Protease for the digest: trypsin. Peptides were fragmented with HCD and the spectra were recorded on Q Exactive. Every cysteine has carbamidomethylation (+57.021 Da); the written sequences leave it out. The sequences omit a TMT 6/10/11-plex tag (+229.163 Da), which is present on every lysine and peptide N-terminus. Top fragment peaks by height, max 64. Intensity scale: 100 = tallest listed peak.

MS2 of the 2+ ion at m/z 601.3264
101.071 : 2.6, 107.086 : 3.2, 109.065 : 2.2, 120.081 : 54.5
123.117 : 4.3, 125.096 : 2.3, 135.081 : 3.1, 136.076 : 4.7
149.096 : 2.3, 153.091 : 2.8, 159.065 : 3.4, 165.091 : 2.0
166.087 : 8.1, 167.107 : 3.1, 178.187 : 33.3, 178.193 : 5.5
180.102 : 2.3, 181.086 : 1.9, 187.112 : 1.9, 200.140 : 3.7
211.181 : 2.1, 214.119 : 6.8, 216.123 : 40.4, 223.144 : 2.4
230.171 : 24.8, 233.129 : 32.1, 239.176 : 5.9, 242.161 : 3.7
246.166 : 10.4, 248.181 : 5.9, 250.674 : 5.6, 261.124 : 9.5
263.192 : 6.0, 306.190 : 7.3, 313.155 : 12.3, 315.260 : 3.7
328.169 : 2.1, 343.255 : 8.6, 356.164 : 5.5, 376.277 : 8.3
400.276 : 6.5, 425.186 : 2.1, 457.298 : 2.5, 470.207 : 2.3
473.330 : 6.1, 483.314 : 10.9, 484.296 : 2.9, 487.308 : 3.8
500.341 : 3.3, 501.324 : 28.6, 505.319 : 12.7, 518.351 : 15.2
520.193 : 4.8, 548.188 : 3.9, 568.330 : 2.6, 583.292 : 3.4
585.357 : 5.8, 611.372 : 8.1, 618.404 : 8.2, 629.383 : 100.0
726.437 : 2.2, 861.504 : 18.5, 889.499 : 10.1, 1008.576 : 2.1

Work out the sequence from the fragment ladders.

Precursor at m/z 601.3264 and 2+, hence neutral mass 1200.638 Da.

The b series goes from the N-terminus, and its starting value is a proton (1.007):
b1 343.255: +342.248 = L/I with the terminal +229.16
b2 400.276: +57.021 = G
b3 501.324: +101.048 = T
b4 629.383: +128.059 = Q
b5 726.437: +97.054 = P
b6 889.499: +163.062 = Y
Difference between MH+ less water and the last b ion: 294.14 = tentatively F + F

From these steps alone: LGTQPY[294.14 Da]. Read L as L or I.

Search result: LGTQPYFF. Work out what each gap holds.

294.14 = FF (calculated 294.137)
Its calculated mass is 1200.638 Da, and the precursor gives 1200.638.

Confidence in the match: 0.99
Fragment ions: imm Q (101.071), imm F (120.081), imm Y (136.076), y(1) (166.087), intact tag (230.171), PY-CO internal (233.129), PY internal (261.124), y(2) (313.155), a(1) (315.260), b(1) (343.255), b(2) (400.276), a(3) (473.330), b(3)-H2O (483.314), b(3) (501.324), b(4)-H2O (611.372), b(4) (629.383), b(5) (726.437), a(6) (861.504), b(6) (889.499)